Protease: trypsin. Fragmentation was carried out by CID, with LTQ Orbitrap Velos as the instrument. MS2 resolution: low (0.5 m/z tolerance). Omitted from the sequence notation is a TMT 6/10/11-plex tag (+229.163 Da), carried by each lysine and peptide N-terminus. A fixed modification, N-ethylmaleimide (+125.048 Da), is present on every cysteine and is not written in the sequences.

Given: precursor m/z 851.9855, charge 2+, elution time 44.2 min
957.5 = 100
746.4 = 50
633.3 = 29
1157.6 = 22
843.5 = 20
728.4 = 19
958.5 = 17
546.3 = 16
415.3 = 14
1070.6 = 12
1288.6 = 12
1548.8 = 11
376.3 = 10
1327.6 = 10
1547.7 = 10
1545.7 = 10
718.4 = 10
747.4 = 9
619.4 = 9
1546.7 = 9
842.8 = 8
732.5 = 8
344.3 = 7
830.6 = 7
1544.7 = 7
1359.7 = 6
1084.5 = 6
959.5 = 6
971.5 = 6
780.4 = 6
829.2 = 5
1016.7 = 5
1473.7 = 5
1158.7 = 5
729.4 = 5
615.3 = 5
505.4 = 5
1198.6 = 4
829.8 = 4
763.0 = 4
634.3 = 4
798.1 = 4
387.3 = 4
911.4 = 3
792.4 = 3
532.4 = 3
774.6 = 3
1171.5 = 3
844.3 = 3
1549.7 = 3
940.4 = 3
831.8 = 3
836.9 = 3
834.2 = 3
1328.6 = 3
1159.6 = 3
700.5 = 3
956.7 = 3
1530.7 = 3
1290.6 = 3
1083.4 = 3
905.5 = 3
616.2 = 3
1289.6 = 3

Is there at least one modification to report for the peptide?
No.

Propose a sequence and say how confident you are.
1) NAMSLPQLNEK [99%]

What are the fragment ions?
957.5 = y6; 746.4 = b5; 633.3 = b4; 1157.6 = y8; 728.4 = b5-H2O; 958.5 = y6 isotope; 546.3 = b3; 415.3 = b2; 1070.6 = y7; 1288.6 = y9; 376.3 = y1; 1327.6 = b10; 718.4 = a5; 747.4 = b5 isotope; 619.4 = y3; 842.8 = precursor-H2O++; 732.5 = y4; 344.3 = b1; 1359.7 = y10; 1084.5 = b8; 971.5 = b7; 1158.7 = y8 isotope; 615.3 = b4-H2O; 505.4 = y2; 1198.6 = b9; 634.3 = b4 isotope; 387.3 = a2; 1328.6 = b10 isotope; 1289.6 = y9 isotope

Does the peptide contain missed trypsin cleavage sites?
Zero.